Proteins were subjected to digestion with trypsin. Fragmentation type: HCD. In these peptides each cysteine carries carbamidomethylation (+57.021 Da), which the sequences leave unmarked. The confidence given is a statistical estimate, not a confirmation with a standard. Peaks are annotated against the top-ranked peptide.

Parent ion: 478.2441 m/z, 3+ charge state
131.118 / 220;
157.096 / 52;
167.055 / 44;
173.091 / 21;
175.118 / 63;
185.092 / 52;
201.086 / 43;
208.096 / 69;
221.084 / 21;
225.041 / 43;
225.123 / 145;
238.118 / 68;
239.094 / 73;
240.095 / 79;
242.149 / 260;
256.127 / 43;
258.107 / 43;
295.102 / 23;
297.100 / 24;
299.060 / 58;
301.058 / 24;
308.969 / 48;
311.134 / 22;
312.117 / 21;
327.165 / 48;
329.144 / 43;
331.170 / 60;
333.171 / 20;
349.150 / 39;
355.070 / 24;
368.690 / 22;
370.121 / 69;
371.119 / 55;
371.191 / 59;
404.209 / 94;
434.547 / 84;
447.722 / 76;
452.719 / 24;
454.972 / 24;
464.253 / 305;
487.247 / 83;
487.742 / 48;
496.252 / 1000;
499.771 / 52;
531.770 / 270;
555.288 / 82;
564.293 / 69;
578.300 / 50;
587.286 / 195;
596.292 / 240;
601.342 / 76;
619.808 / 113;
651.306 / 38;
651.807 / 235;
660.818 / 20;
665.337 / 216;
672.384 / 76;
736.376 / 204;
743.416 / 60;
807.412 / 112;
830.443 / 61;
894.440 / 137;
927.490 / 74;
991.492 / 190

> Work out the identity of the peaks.
496.252 [y(9)++], 464.253 [y(9)-CH4SO++], 531.770 [y(10)++], 242.149 [b(2)], 596.292 [y(11)++], 651.807 [y(12)-NH3++], 665.337 [y(5)], 736.376 [y(6)], 587.286 [y(11)-H2O++], 991.492 [y(9)], 225.123 [b(2)-NH3], 894.440 [y(8)], 807.412 [y(7)], 404.209 [y(7)++], 487.247 [y(9)-H2O++], 240.095 [internal QE-H2O], 601.342 [y(5)-CH4SO], 447.722 [y(8)++], 564.293 [y(11)-CH4SO++], 238.118 [internal APS-H2O], 175.118 [y(1)], 830.443 [y(8)-CH4SO], 743.416 [y(7)-CH4SO], 371.191 [b(3)], 499.771 [y(10)-CH4SO++], 157.096 [internal PS-CO], 185.092 [internal PS], 578.300 [y(4)], 327.165 [internal APSA], 487.742 [y(9)-NH3++], 201.086 [internal EA], 256.127 [internal APS], 329.144 [internal QEA], 258.107 [internal QE], 368.690 [y(6)++], 311.134 [internal QEA-H2O], 173.091 [internal EA-CO], 333.171 [y(5)++]

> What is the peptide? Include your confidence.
{"LQEAPSAASQM[+15.9949]KR": "near certain"}

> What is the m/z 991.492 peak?
Peak at m/z 991.492, assigned y(9): the last 9 residues (PSAASQMKR), charge 1+.

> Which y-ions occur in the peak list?
y1, y4, y5, y6, y7, y8, y9, y10 and y11.

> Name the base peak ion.
Assignment for m/z 496.252: y(9)++, i.e. the last 9 residues (PSAASQMKR), charge 2+.